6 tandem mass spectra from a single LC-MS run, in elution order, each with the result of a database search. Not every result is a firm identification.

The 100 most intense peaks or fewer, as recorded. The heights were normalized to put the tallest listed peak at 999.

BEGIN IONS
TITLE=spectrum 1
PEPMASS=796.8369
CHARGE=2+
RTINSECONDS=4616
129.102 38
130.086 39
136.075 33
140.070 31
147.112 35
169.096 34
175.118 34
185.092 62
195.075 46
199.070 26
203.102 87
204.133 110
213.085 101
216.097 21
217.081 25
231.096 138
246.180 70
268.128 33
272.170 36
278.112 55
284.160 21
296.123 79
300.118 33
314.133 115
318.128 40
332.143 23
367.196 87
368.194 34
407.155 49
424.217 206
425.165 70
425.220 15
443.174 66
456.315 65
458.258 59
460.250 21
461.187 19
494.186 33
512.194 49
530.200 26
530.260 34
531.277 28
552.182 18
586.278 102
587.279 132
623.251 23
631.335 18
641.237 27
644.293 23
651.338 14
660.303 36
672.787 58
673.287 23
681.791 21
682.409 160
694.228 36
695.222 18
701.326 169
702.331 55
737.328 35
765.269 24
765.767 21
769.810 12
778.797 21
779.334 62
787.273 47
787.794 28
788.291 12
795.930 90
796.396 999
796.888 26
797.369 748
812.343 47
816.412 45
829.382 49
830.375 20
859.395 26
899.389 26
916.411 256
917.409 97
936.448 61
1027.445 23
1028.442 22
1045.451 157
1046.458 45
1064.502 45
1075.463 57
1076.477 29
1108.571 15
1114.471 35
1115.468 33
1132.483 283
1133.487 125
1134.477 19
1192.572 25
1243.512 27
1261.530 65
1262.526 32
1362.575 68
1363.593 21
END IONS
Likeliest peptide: unidentified

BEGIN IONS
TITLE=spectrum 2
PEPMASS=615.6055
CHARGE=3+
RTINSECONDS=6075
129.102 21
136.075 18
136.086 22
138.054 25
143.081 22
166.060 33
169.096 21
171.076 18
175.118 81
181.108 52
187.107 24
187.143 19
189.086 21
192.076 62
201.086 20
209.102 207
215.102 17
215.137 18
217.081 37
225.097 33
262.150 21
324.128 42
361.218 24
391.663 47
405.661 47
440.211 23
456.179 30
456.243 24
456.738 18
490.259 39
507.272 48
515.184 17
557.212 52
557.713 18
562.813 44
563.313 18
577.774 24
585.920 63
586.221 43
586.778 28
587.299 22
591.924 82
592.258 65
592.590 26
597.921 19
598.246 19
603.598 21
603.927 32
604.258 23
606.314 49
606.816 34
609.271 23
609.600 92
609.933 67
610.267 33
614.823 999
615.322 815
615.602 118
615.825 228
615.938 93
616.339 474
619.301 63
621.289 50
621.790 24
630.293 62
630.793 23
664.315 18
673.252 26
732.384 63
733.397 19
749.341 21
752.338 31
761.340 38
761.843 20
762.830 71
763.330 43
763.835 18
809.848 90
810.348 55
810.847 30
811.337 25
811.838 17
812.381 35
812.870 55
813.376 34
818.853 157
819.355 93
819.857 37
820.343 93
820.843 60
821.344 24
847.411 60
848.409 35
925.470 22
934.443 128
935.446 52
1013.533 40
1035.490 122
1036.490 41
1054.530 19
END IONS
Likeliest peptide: AHDFDSHTSDLEEVSR [99%]
Annotated peaks:
175.118	y1
262.150	y2
361.218	y3
490.259	y4
619.301	y5
732.384	y6
847.411	y7
934.443	y8
1035.490	y9
586.778	y10^2
630.293	y11^2
761.340	y13^2
818.853	y14^2
591.924	y15^3
209.102	b2
324.128	b3
586.221	b5
673.252	b6
405.661	b7^2
456.179	b8^2
557.212	b10^2
577.774	y10-18^2
621.289	y11-18^2
752.338	y13-18^2
809.848	y14-18^2
181.108	a2
609.600	prec-18^3
615.602	prec^3
169.096	int. VS-18
171.076	int. TS-18
187.107	int. VS
189.086	int. TS
225.097	int. SH
515.184	int. HDFD
557.713	b10^2 M+1
592.258	y15^3 M+1
592.590	y15^3 M+2
609.933	prec-18^3 M+1
610.267	prec-18^3 M+2
615.938	prec^3 M+1
621.790	y11-18^2 M+1
630.793	y11^2 M+1
761.843	y13^2 M+1
810.348	y14-18^2 M+1
810.847	y14-18^2 M+2
819.355	y14^2 M+1
819.857	y14^2 M+2
848.409	y7 M+1
935.446	y8 M+1
1036.490	y9 M+1

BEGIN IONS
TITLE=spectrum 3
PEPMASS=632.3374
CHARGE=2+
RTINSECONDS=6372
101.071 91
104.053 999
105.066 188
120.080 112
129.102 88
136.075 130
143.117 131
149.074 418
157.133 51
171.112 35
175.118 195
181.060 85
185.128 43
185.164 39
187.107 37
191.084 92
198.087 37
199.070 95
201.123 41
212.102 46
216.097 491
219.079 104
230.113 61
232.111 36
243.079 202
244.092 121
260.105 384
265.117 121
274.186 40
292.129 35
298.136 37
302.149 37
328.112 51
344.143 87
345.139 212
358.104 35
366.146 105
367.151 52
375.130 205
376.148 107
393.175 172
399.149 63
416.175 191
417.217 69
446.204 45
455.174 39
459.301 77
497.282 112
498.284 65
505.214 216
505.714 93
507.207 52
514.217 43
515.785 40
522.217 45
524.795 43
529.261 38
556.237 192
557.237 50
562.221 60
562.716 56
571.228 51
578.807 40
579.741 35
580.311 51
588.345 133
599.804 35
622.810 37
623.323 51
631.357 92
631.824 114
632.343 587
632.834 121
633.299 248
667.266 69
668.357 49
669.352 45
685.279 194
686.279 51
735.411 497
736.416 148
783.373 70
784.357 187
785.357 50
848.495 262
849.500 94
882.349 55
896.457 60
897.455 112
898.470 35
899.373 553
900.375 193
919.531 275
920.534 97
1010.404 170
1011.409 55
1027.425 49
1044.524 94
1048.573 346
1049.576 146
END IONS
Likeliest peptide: SQEAIFEK(cam)VR [75%]
Annotated peaks:
175.118	y1
274.186	y2
459.301	y3
588.345	y4
735.411	y5
848.495	y6
919.531	y7
1048.573	y8
524.795	y8^2
216.097	b2
345.139	b3
416.175	b4
529.261	b5
515.785	y8-18^2
580.311	y9-17^2
198.087	b2-18
199.070	b2-17
328.112	b3-17
399.149	b4-17
101.071	immonium Q
120.080	immonium F
736.416	y5 M+1
849.500	y6 M+1
920.534	y7 M+1
1049.576	y8 M+1

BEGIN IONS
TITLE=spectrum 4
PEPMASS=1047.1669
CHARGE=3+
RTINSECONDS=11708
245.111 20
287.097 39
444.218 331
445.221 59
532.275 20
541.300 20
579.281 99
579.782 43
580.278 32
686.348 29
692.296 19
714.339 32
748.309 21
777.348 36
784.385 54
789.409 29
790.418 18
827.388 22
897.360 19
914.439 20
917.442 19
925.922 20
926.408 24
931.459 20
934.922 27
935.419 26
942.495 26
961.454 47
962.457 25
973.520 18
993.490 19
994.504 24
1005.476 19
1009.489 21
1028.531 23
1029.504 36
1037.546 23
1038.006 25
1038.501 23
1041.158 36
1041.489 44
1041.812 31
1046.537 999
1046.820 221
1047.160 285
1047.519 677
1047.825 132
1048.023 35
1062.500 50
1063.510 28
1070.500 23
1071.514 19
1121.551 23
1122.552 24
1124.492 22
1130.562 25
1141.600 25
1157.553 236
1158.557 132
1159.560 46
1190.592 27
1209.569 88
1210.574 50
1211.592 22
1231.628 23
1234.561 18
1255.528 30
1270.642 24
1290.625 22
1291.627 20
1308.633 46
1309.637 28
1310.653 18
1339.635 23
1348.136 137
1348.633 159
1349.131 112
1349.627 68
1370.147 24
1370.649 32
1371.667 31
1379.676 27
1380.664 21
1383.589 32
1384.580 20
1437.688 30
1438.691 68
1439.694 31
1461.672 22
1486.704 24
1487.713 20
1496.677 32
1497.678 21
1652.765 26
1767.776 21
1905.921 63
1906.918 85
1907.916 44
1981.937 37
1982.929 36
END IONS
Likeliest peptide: no confident match

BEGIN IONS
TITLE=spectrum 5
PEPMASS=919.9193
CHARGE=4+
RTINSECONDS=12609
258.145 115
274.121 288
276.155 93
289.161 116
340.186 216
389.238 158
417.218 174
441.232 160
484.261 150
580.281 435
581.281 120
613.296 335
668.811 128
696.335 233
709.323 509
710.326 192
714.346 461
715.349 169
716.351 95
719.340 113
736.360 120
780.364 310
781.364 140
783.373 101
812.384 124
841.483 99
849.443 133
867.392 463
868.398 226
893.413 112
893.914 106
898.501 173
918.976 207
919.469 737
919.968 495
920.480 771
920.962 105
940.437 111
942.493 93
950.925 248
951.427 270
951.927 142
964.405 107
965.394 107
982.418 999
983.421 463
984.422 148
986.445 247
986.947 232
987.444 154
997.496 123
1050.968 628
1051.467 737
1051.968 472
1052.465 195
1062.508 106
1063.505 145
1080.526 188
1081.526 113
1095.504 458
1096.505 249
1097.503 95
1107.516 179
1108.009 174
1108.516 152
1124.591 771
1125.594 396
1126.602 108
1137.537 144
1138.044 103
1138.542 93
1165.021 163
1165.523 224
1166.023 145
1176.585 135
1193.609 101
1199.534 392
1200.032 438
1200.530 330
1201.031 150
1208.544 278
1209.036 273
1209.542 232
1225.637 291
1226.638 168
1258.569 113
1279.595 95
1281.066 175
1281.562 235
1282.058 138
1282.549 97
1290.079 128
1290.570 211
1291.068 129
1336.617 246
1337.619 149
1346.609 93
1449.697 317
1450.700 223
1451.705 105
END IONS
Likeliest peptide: no peptide assigned

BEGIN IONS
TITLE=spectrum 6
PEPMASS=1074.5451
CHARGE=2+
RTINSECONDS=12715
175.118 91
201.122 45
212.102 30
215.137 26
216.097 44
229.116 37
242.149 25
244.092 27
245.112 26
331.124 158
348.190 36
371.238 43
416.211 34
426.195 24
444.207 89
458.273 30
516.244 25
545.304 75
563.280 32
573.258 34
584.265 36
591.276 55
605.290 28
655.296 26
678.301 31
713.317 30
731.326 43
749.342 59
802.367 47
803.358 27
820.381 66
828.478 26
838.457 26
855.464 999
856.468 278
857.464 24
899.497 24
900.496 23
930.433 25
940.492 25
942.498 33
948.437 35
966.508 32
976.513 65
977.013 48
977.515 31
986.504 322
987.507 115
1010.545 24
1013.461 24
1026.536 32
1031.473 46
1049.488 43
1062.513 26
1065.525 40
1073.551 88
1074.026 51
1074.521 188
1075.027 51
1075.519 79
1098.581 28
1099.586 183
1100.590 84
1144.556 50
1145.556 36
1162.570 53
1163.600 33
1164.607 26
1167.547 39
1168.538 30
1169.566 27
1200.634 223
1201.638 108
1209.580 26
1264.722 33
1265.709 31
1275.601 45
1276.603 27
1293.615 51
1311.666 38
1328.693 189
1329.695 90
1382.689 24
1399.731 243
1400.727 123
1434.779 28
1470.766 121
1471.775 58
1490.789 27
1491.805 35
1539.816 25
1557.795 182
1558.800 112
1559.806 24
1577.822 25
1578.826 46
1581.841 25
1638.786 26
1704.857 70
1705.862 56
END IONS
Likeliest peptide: SEEIFAAAQTLMPGGVSSPVR isolated at M+1 [99%]
Annotated peaks:
175.118	y1
371.238	y3
458.273	y4
545.304	y5
855.464	y9
986.504	y10
1099.586	y11
1200.634	y12
1328.693	y13
1399.731	y14
1470.766	y15
1311.666	y13-17
1031.473	b10-17
1144.556	b11-17
1065.525	prec-17^2
212.102	int. PGG
215.137	int. TL
856.468	y9 M+1
857.464	y9 M+2
987.507	y10 M+1
1100.590	y11 M+1
1145.556	b11-17 M+1
1201.638	y12 M+1
1329.695	y13 M+1
1400.727	y14 M+1
1471.775	y15 M+1

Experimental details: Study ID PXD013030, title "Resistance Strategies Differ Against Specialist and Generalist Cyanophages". Recorded for this sample: organism: Synechococcus; treatment: cyanophage infection. Proteins were proteolysed with trypsin. Precursors were fragmented using HCD; instrument: Q Exactive.